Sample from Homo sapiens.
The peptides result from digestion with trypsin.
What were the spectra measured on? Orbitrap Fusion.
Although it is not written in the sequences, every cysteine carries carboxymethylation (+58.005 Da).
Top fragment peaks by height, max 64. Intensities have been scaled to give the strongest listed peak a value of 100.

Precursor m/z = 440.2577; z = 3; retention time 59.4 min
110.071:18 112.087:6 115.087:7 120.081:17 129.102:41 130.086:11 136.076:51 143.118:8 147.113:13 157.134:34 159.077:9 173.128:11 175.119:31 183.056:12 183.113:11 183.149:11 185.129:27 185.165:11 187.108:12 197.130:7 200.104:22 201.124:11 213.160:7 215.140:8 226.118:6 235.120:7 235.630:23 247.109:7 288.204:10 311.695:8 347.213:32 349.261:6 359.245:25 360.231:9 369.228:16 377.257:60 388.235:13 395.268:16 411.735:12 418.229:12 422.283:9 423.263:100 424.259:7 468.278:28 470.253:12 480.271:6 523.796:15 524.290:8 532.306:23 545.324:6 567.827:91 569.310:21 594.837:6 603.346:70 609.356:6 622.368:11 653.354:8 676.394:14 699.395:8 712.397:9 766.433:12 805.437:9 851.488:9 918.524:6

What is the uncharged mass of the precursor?
A neutral mass of 1317.751 Da follows from (m/z − 1.00728) × 3.

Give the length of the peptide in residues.
Number of residues: 12.

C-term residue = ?
Arginine, i.e. R.

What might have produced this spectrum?
LAAQLEAPRPPR
Posterior probability: 99%
Close rivals: -

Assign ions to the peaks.
immonium R-NH3 112.09, a_2 157.13, y_1 175.12, b_2 185.13, y_5++ 311.70, y_6++ 347.21, y_3 369.23, y_7++ 411.74, y_8++ 468.28, y_9-NH3++ 523.80, y_9++ 532.31, y_10++ 567.83, y_11-NH3++ 594.84, y_11++ 603.35, y_6-NH3 676.39, y_7-NH3 805.44, y_8-NH3 918.52

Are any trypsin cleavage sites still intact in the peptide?
No missed cleavages.